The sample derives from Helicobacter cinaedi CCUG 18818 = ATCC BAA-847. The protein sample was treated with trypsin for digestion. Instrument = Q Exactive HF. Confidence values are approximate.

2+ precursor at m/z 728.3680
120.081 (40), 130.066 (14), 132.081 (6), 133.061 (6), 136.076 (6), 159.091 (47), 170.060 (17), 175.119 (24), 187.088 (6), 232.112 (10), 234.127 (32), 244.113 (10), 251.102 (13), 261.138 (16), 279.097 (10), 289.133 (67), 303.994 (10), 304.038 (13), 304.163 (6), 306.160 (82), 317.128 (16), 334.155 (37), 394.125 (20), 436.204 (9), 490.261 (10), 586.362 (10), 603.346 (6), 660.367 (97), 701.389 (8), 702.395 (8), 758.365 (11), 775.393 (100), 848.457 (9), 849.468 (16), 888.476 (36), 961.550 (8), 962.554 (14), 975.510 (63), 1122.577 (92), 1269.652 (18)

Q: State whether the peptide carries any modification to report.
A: Yes. Modification list: deamidation on N6.

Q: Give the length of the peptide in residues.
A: Peptide length = 12 residues.

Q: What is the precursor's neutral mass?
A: 1454.721 Da [(m/z − 1.00728) × 2].

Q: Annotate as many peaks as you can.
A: 175.119 y1; 304.163 y2; 490.261 y4; 603.346 y5; 660.367 y6; 775.393 y7; 888.476 y8; 975.510 y9; 1122.577 y10; 1269.652 y11; 334.155 b2; 758.365 y7-17; 306.160 a2; 120.081 imm. F; 159.091 imm. W

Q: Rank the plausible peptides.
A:
1) WFFSLN(deam)GLSVER - 99%

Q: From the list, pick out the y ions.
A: y1, y2, y4, y5, y6, y7, y8, y9, y10 and y11.

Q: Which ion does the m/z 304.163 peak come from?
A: That peak, m/z 304.163, is y2: the last 2 residues (ER), charge 1+.

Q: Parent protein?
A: 1-acyl-sn-glycerol-3-phosphate acyltransferase (HCBAA847_1242, A0AAI8QH63), residues 43 to 54.